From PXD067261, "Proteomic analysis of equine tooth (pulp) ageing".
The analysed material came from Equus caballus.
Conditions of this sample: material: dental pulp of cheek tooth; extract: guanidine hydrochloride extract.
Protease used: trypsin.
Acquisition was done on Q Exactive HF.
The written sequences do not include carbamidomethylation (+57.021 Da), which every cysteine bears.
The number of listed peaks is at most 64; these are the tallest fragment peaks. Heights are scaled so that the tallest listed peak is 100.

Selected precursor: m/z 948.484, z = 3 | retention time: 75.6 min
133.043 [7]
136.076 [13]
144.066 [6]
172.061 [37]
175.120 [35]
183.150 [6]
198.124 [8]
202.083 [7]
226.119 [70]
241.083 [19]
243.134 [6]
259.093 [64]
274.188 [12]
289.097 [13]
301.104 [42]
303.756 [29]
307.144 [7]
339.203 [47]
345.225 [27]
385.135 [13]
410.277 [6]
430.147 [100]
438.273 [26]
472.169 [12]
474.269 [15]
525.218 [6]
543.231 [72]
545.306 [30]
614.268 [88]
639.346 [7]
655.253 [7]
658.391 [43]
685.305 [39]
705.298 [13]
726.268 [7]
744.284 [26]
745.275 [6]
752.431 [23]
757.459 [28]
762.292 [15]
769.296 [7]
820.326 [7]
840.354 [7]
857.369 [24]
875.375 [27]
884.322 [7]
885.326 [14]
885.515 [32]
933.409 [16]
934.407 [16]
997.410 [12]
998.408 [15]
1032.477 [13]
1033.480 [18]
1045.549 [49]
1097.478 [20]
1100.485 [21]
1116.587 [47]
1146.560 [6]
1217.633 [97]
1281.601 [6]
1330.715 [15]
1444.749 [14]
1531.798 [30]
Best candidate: EGTDSSQGIPQLVSNITACQVIAEAVR
Confidence: almost certain
Could also be: none
Modifications: only the fixed ones; Elemental formula: C118H199N35O44S; Monoisotopic mass: 2842.4131 Da; Explained intensity: 45%; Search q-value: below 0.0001; Neutral mass: 2842.430 Da
Interpreted peaks: immonium C(cam) 133.043 | y1 175.120 | y2 274.188 | IPQ internal 339.203 | y3 345.225 | b4-H2O 385.135 | PQLV internal 438.273 | b5-H2O 472.169 | y4 474.269 | y5 545.306 | PQLVSN internal 639.346 | y6 658.391 | b8-H2O 744.284 | y7 757.459 | b8 762.292 | b9-H2O 857.369 | b9 875.375 | y8 885.515 | y9 1045.549 | b11 1100.485 | y10 1116.587 | y11 1217.633 | y12 1330.715 | y13 1444.749 | y14 1531.798